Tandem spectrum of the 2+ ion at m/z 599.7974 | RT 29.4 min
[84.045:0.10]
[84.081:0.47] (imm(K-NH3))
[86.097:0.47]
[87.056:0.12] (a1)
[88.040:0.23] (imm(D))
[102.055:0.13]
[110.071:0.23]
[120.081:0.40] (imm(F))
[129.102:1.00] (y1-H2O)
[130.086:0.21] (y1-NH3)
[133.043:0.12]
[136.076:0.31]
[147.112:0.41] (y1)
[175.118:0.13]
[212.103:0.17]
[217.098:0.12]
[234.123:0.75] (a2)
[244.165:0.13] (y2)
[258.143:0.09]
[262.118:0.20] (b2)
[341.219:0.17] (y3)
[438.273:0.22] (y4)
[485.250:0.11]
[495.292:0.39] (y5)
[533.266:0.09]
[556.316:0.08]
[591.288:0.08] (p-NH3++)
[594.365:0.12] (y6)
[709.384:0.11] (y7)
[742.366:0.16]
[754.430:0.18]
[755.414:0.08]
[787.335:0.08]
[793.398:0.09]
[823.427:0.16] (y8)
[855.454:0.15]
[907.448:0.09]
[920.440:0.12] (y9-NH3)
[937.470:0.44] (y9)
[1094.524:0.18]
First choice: NFNNDVGPPPK
ID confidence: very strong, 99%
Modified residues: none; Chemical formula: C53H79N15O17; Calculated monoisotopic mass: 1197.5778 Da; Explained intensity: 64%; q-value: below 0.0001; Measured neutral mass: 1197.580 Da

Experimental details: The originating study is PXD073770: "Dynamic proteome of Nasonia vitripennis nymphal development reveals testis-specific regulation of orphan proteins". This one is from Nasonia vitripennis. The digestion used trypsin. Mass spectrometer used: Q Exactive HF.